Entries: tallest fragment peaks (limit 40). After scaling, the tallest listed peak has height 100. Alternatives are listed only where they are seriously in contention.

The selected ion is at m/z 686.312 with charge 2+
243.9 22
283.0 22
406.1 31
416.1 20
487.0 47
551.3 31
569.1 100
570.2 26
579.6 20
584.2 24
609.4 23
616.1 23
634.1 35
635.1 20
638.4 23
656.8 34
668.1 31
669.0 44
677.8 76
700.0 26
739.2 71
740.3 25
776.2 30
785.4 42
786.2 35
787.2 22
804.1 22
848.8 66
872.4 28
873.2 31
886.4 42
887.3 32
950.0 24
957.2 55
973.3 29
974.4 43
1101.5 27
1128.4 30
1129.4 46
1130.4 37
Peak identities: y4 (406.1); y5 +Y (569.1); y7 +GI (739.2); y8 +F (886.4); y9 +A (957.2); y11 +GN (1128.4); b2 +NE (243.9); b3-H2O (283.0); b6-NH3 (616.1); y5 M+1 (570.2); y7 M+1 (740.3)
Top hit: NEGNAFGIYSN(deam)GK (0.90)
PTMs: deamidation on N11 | Calculated monoisotopic mass: 1370.6103 Da | Matched intensity: 32% | Backbone bonds with an ion: 6 of 12 | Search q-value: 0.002 | Neutral mass: 1370.609 Da | Order not fixed by the main ion series: N1-E2, G3-N4, G7-I8, S10-K13

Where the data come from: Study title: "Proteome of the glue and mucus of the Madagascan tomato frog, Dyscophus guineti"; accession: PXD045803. Species: Dyscophus guineti. The study asks which proteins give the defensive skin glue of the tomato frog Dyscophus guineti its adhesive properties. Glue (dorsal skin adhesive secretion) and mucus (limb skin secretion) from three adult frogs were compared by label-free shotgun proteomics, searched against a dorsal skin transcriptome. Recorded for this sample: time: adult. Proteolytic enzyme: trypsin. Instrument for these spectra: Q Exactive. Fragment m/z values are accurate only to about 0.5.